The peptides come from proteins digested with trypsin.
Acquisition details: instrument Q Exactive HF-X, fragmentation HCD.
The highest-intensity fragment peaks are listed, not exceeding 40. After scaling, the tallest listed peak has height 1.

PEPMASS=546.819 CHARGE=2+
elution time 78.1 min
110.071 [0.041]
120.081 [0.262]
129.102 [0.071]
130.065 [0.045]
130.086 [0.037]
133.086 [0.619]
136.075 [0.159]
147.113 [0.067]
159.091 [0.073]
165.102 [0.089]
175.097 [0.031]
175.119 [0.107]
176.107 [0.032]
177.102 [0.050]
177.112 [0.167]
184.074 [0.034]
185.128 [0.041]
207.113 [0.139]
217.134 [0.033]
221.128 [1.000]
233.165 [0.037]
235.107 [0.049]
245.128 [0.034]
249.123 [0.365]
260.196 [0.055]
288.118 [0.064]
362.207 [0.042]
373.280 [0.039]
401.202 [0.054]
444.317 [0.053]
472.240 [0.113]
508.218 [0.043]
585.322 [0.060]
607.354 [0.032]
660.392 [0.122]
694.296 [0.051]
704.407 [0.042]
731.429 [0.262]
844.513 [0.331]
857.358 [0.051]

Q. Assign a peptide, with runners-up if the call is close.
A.
  TFLASEALIK (0.99)

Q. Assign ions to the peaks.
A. immonium F at 120.081; y1-H2O+ at 129.102; y1-NH3+ at 130.086; y1+ at 147.113; internal LA at 185.128; a2+ at 221.128; b2+ at 249.123; y2+ at 260.196; internal ASE at 288.118; b3+ at 362.207; y3+ at 373.280; internal LASE at 401.202; y4+ at 444.317; y6+ at 660.392; y7+ at 731.429; y8+ at 844.513

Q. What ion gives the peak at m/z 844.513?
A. m/z 844.513 = y8+; the last 8 residues (LASEALIK), charge 1+.

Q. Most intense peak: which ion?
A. Ion a2+ is the peak at m/z 221.128: the first 2 residues (TF), charge 1+, minus CO.

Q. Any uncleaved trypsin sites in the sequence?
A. Missed cleavages: none.

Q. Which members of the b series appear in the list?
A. b2 and b3.